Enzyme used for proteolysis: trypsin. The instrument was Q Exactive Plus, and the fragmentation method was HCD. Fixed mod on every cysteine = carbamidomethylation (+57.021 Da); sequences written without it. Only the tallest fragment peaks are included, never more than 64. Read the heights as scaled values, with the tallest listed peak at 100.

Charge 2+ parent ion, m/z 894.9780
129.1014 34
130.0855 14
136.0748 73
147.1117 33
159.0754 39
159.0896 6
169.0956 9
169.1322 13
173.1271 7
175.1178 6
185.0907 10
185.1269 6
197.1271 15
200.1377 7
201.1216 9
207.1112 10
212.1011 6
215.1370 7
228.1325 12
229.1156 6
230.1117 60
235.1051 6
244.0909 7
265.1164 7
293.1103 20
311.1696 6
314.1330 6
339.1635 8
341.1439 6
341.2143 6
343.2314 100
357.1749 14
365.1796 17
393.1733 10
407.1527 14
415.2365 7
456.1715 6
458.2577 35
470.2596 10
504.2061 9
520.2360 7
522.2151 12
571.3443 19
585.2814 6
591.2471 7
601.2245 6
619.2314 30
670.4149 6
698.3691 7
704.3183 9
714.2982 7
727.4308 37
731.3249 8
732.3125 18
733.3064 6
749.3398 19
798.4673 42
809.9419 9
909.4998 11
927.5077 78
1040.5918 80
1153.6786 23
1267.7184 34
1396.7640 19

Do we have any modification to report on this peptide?
No modifications to list.

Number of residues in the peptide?
17 residues in total.

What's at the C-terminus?
Lysine, symbol K.

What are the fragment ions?
147.1117 y1 +K; 343.2314 y3 +PV; 458.2577 y4 +D; 571.3443 y5 +I; 670.4149 y6 +V; 727.4308 y7 +G; 798.4673 y8 +A; 927.5077 y9 +E; 1040.5918 y10 +I; 1153.6786 y11 +L; 1267.7184 y12 +N; 1396.7640 y13 +E; 159.0754 b2 +TG; 230.1117 b3 +A; 393.1733 b4 +Y; 522.2151 b5 +E; 749.3398 b7 +NL; 129.1014 y1-H2O; 130.0855 y1-NH3; 909.4998 y9-H2O; 212.1011 b3-H2O; 504.2061 b5-H2O; 619.2314 b6-NH3; 731.3249 b7-H2O; 732.3125 b7-NH3; 365.1796 a4; 169.1322 int(PV-CO); 197.1271 int(PV); 200.1377 int(NL-CO); 201.1216 int(ID-CO); 207.1112 int(AY-CO); 228.1325 int(NL); 229.1156 int(ID); 235.1051 int(AY); 244.0909 int(EN); 265.1164 int(YE-CO); 293.1103 int(YE); 339.1635 int(ENL-H2O); 341.2143 int(NLI); 357.1749 int(ENL); 407.1527 int(YEN); 470.2596 int(ENLI); 520.2360 int(YENL); 136.0748 Imm-Y

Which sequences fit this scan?
* TGAYENLIEAGVIDPVK - 0.90

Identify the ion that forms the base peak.
The peak at m/z 343.2314 is assigned to y3, which represents the last 3 residues (PVK), charge 1+.